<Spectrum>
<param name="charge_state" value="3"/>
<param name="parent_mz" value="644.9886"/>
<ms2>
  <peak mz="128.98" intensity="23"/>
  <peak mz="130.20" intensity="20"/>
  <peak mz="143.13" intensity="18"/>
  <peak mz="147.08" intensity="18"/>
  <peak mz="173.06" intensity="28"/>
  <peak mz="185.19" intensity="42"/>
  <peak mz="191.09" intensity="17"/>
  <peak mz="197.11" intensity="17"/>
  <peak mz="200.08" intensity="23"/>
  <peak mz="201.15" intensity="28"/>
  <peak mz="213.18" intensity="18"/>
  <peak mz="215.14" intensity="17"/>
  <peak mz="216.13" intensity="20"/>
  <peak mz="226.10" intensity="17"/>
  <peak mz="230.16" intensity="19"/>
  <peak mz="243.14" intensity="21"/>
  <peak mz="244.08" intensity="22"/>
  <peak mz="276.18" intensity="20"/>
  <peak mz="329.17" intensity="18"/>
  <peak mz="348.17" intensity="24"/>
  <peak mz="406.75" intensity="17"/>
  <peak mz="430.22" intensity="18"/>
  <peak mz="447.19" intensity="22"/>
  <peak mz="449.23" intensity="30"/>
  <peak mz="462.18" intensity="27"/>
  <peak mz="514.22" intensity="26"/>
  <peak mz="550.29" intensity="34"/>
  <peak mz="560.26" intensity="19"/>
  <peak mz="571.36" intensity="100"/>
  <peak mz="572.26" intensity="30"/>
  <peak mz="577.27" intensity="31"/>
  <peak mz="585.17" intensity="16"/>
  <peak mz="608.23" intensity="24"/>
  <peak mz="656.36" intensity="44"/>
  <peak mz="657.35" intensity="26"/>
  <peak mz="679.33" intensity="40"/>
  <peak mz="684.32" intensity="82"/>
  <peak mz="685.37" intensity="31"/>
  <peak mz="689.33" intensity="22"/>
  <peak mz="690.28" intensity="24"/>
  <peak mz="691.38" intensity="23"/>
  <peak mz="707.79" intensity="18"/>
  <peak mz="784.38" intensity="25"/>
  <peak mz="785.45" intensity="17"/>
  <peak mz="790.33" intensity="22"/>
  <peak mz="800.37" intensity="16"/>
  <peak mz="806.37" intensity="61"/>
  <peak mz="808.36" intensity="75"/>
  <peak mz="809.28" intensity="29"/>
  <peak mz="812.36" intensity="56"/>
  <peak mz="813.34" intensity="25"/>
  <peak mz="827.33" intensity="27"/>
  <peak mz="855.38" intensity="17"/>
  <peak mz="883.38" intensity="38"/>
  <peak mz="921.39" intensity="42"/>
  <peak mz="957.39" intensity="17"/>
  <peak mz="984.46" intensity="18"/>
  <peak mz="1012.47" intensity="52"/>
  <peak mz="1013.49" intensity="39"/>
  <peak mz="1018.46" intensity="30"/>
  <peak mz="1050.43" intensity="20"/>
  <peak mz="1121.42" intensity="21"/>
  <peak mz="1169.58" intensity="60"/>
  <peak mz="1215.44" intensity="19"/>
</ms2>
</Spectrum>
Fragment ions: y1 +K (147.08) | y3 +SN (348.17) | y4 +T (449.23) | y5 +T (550.29) | y6 +E (679.33) | y7 +E (808.36) | y8 +I (921.39) | y9 +E (1050.43) | y10 +A (1121.42) | b3++ +DRE (201.15) | b4 +L (514.22) | b5 +G (571.36) | b6 +I (684.32) | b7 +Q (812.36) | b7++ (406.75) | b8 +A (883.38) | b9 +E (1012.47) | y2-H2O (243.14) | y7-H2O (790.33) | a6 (656.36) | a2 or y2-NH3 (244.08) | a7 or b14-H2O++ (784.38) | b5 13C (572.26) | b6 13C (685.37) | y7 13C (809.28) | b7 13C (813.34) | b9 13C (1013.49)
ID: DRELGIQAEIEETTSNK (confidence 0.99)
Modifications: none
Calculated mass: 1931.9436 Da
Matched intensity: 53%
Cleavages seen: 13 of 16
Protein match: ATPase AAA-2 (Tery_3380, Q10Z43)
Organism: Trichodesmium erythraeum
Precursor neutral mass: 1931.944 Da

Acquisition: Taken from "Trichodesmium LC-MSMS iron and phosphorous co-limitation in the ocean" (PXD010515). Sample from Trichodesmium erythraeum IMS101. The sample: strain: IMS101. Proteins were cut into peptides with trypsin. Analysis was carried out on Orbitrap Fusion. Fragments were measured at unit resolution, so match them within 0.5 m/z.